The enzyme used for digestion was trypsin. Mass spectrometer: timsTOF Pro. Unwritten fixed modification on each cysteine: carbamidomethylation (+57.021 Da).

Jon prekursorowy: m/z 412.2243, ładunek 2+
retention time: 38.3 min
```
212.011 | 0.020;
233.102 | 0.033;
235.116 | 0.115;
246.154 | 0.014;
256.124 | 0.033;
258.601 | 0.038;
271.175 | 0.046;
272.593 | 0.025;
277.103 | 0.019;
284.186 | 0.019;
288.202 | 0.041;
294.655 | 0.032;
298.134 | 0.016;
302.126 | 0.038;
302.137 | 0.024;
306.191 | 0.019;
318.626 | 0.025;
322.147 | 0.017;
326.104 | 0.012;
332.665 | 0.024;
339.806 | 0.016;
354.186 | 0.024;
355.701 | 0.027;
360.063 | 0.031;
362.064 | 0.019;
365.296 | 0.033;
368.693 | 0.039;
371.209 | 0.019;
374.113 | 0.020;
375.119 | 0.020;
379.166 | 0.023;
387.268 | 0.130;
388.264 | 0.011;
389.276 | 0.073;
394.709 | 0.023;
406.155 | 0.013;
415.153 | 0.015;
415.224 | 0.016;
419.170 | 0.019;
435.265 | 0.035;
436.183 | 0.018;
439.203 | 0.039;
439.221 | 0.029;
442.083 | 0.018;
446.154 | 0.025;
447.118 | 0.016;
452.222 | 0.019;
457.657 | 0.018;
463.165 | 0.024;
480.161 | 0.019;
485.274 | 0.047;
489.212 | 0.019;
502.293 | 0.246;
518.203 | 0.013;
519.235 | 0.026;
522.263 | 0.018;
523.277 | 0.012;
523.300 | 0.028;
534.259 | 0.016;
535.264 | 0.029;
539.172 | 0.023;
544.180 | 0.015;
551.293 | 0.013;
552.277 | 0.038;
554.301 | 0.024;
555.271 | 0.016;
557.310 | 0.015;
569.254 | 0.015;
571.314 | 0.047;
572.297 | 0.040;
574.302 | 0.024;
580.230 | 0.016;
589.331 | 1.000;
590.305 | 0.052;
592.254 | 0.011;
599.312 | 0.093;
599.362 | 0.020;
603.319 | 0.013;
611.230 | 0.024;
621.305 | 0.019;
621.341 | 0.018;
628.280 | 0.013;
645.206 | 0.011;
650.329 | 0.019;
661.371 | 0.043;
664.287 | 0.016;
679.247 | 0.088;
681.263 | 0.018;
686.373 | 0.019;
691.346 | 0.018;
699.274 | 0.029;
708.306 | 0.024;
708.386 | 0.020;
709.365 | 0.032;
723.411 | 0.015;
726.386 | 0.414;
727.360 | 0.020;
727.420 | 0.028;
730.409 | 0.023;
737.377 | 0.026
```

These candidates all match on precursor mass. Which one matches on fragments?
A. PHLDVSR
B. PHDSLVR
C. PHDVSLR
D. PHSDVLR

Select D (PHSDVLR).

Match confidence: good
Assignments: 589.331: y5, 726.386: y6, 502.293: y4, 387.268: y3, 235.116: b2, 571.314: y5-H2O, 485.274: y4-NH3, 271.175: y2-NH3, 288.202: y2, 572.297: y5-NH3, 709.365: y6-NH3, 708.386: y6-H2O, 419.170: b4-H2O, 322.147: b3